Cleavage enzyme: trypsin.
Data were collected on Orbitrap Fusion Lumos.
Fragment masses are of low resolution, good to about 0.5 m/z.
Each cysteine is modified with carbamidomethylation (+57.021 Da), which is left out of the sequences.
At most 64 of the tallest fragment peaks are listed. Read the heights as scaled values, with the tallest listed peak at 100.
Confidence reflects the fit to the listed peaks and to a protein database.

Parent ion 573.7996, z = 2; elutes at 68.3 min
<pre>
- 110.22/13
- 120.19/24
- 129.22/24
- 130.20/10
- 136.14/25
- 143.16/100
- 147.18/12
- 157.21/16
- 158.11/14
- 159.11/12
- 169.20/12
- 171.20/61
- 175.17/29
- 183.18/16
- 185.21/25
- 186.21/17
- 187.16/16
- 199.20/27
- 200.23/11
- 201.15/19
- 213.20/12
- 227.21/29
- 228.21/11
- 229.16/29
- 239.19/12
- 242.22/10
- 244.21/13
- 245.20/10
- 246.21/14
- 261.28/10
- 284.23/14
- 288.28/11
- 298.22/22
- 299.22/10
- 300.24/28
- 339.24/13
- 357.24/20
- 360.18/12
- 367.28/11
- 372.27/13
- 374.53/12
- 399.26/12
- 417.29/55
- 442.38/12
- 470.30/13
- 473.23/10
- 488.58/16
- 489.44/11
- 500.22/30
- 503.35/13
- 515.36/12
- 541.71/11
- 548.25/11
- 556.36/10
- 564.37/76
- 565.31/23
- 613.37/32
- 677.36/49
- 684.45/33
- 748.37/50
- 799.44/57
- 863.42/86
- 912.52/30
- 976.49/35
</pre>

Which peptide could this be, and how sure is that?
GILDALM(+15.99)GNAR
Confidence: very strong

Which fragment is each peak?
mz,ion
175.17,y1+
246.21,y2+
360.18,y3+
417.29,y4+
564.37,y5+
677.36,y6+
339.24,y6++
748.37,y7+
863.42,y8+
976.49,y9+
171.20,b2+
284.23,b3+
399.26,b4+
470.30,b5+
157.21,y1-H2O+
229.16,y2-NH3+
143.16,a2+
565.31,y5+ M+1

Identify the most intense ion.
The ion a2+ gives the peak at m/z 143.16; it corresponds to the first 2 residues (GI), charge 1+, minus CO.